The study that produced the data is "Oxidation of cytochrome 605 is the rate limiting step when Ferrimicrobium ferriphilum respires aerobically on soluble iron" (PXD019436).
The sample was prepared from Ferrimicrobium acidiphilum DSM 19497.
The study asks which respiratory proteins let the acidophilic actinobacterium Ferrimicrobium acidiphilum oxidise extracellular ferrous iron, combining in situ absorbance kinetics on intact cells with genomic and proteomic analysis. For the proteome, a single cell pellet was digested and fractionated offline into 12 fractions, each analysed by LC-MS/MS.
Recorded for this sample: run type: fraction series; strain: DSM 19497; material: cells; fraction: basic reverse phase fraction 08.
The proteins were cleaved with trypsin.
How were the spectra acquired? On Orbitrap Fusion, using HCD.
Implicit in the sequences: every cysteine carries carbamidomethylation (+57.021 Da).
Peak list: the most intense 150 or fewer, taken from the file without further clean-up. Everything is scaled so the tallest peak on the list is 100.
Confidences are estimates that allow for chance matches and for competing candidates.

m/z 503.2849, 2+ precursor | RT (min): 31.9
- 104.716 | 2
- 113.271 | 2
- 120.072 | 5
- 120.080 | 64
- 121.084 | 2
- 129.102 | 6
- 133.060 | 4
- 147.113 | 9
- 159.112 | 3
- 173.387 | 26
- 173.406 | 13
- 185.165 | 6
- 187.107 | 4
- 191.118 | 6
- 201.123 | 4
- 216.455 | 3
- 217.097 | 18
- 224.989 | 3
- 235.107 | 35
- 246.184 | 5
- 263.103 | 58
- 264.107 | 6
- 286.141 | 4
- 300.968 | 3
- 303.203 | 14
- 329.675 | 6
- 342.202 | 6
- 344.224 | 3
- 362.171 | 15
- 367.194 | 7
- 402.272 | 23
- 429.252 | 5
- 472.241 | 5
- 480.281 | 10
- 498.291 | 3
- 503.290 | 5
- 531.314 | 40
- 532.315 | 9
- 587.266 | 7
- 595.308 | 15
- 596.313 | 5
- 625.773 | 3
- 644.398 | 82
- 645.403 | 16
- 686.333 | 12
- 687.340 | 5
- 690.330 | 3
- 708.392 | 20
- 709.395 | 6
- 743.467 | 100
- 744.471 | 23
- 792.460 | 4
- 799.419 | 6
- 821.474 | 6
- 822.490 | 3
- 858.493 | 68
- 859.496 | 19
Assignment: FDVIEVGVK 0.99
Monoisotopic mass: 1004.5542 Da
Mass error: +1.0 ppm
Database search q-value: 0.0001
Source protein: 1,2-phenylacetyl-CoA epoxidase, subunit E (paaE, A0A0D8FXB6)
Position in protein: 82-90
Species: Ferrimicrobium acidiphilum
Observed mass: 1004.555 Da
Order not shown by the fragments: none
Ions assigned: 743.467 = y7; 644.398 = y6; 858.493 = y8; 120.080 = imm F; 263.103 = b2; 531.314 = y5; 235.107 = a2; 744.471 = y7 13C; 402.272 = y4; 859.496 = y8 13C; 645.403 = y6 13C; 362.171 = b3; 303.203 = y3; 147.113 = y1; 532.315 = y5 13C; 264.107 = b2 13C; 129.102 = y1-H2O; 342.202 = int(VIE); 246.184 = y2; 286.141 = int(EVG); 121.084 = imm F 13C